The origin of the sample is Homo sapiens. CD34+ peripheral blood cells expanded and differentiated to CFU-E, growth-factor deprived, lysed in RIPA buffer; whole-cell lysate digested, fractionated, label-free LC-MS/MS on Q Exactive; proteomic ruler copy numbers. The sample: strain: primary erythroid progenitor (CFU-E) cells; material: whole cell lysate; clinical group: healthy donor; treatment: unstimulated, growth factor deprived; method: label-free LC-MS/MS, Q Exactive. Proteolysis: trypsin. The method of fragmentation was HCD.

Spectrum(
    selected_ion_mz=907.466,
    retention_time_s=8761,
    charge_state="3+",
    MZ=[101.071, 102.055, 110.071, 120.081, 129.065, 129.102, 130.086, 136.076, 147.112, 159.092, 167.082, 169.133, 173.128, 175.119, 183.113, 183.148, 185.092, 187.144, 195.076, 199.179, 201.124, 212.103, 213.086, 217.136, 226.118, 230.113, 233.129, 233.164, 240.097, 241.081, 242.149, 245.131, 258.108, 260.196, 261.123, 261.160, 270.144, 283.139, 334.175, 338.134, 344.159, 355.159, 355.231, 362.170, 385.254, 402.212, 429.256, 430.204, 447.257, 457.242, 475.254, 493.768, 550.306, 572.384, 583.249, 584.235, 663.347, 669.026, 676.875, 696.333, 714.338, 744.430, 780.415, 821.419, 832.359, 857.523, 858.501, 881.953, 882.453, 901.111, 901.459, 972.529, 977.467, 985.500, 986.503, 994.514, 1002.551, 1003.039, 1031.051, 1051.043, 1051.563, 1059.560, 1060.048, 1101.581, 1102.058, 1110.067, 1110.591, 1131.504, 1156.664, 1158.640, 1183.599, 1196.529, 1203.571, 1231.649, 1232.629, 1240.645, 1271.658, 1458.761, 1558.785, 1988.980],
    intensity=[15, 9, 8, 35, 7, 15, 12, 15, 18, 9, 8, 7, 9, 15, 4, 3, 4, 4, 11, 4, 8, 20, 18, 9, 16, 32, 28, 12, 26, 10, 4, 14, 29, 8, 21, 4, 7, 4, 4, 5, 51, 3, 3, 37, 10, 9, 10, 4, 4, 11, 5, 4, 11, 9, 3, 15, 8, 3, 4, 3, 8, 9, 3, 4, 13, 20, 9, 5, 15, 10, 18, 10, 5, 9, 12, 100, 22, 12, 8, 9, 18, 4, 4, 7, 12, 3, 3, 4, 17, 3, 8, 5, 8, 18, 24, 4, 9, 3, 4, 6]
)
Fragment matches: 147.112 y1, 260.196 y2, 572.384 y5, 744.430 y7, 857.523 y8, 429.256 y8^2, 972.529 y9, 1156.664 y11, 881.953 y16^2, 994.514 y18^2, 1051.043 y19^2, 1101.581 y20^2, 1231.649 y22^2, 821.419 y22^3, 258.108 b2, 355.159 b3, 129.102 y1-H2O, 130.086 y1-NH3, 985.500 y18-H2O^2, 240.097 b2-H2O, 241.081 b2-NH3, 338.134 b3-NH3, 714.338 b6-H2O, 101.071 a1, 230.113 a2, 901.111 parent-H2O^3, 901.459 parent-NH3^3, 226.118 int(PQ), 233.129 int(PY-CO), 261.123 int(PY), 283.139 int(PQG), 344.159 int(PYT-H2O), 362.170 int(PYT), 430.204 int(PQGF), 475.254 int(PYTL), 102.055 immonium E, 120.081 immonium F, 136.076 immonium Y, 159.092 immonium W, 882.453 y16^2 iso1
Putative peptide: QEPYTLPQGFTWDALDLGDRGVLK picked at isotope +1 (prob. 90%)
PTMs: none
Explained intensity: 59%
Backbone bonds with an ion: 13 of 23
Protein: Glycylpeptide N-tetradecanoyltransferase 1 (NMT1, P30419)
Protein positions: 147-170
Organism: Homo sapiens
Neutral mass: 2719.376 Da (M+1 peak)
Residues whose order the peaks leave open: Q1-E2, P7-Q8, G9-D13, A14-L15, G18-D19, R20-V22